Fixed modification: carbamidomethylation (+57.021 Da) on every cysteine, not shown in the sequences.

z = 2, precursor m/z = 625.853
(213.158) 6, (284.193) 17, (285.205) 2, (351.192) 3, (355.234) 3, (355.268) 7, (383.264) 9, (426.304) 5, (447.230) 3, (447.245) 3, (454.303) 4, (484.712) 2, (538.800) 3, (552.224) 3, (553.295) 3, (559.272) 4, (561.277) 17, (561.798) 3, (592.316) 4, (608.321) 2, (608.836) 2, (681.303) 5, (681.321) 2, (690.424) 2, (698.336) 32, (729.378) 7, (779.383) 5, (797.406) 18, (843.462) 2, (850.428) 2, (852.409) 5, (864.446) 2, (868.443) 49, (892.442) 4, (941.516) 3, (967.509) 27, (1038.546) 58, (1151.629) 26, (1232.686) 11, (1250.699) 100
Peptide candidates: {"VLAVAVHNHYK": "99%"}
Elemental formula: C58H91N17O14
Share of listed intensity explained: 84%
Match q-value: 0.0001
Protein match: ATP-dependent Clp protease ATP-binding subunit ClpX (clpX, B8GX14)
Protein positions: 86-96
Taxon: Caulobacter vibrioides
Precursor neutral mass: 1249.691 Da
Peak assignments: 1250.70 is parent | 1038.55 is y9 | 868.44 is y7 | 698.34 is y5 | 967.51 is y8 | 1151.63 is y10 | 797.41 is y6 | 561.28 is y4 | 284.19 is b3 | 383.26 is b4 | 355.27 is a4 | 213.16 is b2 | 426.30 is a5 | 681.30 is y5-NH3 | 454.30 is b5 | 447.23 is y3 | 355.23 is internal LAVA | 941.52 is b9 | 690.42 is b7

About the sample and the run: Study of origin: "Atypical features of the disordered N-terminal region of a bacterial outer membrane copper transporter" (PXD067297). The biological source of the sample is Caulobacter vibrioides NA1000. Protease: trypsin. Tandem mass spectra were obtained on timsTOF Pro.